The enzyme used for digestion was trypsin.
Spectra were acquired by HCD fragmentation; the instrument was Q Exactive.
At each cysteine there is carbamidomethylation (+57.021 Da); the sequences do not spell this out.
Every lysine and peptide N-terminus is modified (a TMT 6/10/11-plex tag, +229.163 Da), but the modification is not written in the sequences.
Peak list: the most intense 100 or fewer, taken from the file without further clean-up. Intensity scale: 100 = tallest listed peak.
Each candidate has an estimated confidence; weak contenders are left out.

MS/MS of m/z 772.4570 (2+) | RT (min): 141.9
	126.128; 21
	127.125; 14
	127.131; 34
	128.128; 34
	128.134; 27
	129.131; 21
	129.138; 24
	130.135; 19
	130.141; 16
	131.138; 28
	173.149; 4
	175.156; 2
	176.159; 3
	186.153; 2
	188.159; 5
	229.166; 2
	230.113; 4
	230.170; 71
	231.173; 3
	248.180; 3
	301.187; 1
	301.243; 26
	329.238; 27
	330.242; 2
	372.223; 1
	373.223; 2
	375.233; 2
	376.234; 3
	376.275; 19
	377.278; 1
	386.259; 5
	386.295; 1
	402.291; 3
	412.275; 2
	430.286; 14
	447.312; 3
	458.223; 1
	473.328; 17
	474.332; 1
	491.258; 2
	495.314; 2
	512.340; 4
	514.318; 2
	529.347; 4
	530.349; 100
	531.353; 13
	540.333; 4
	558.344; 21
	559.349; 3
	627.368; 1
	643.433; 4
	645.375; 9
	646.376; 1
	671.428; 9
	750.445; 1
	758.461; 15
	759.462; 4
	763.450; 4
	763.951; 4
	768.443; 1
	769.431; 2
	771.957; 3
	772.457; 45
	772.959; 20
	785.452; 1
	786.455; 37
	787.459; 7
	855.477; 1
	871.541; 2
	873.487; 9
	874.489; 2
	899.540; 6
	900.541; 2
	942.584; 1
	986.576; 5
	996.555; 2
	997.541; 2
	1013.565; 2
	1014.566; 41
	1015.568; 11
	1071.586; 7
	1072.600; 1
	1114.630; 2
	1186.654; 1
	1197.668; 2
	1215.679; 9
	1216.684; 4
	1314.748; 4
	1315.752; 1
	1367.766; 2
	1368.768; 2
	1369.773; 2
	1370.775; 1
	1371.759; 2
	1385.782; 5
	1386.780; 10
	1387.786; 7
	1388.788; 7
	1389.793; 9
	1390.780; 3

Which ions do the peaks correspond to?
376.275 y1, 473.328 y2, 530.349 y3, 645.375 y4, 758.461 y5, 873.487 y6, 986.576 y7, 1114.630 y8, 1215.679 y9, 329.238 b1, 430.286 b2, 558.344 b3, 671.428 b4, 786.455 b5, 899.540 b6, 1014.566 b7, 1071.586 b8, 512.340 y3-H2O, 627.368 y4-H2O, 855.477 y6-H2O, 1197.668 y9-H2O, 412.275 b2-H2O, 540.333 b3-H2O, 768.443 b5-H2O, 769.431 b5-NH3, 996.555 b7-H2O, 997.541 b7-NH3, 301.243 a1, 402.291 a2, 643.433 a4, 871.541 a6, 763.450 parent-H2O^2+, 772.457 parent^2+, 230.113 int(TQ), 458.223 int(TQLD), 230.170 cleaved tag, 126.128 tag reporter, 127.125 tag reporter, 127.131 tag reporter, 128.128 tag reporter, 128.134 tag reporter, 129.131 tag reporter, 129.138 tag reporter, 130.135 tag reporter, 130.141 tag reporter, 131.138 tag reporter, 231.173 cleaved tag 13C, 330.242 b1 13C, 377.278 y1 13C, 474.332 y2 13C, 531.353 y3 13C, 559.349 b3 13C, 646.376 y4 13C, 759.462 y5 13C, 763.951 parent-H2O^2+ 13C, 772.959 parent^2+ 13C, 787.459 b5 13C, 874.489 y6 13C, 900.541 b6 13C, 1015.568 b7 13C, 1216.684 y9 13C

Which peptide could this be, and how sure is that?
VTQLDLDGPK [near certain]

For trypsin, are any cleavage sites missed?
No, none.

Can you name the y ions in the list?
y1, y2, y3, y4, y5, y6, y7, y8 and y9.

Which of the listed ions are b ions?
b1, b2, b3, b4, b5, b6, b7 and b8.

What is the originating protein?
28 kDa heat- and acid-stable phosphoprotein (PDAP1, Q13442), residues 96 to 105.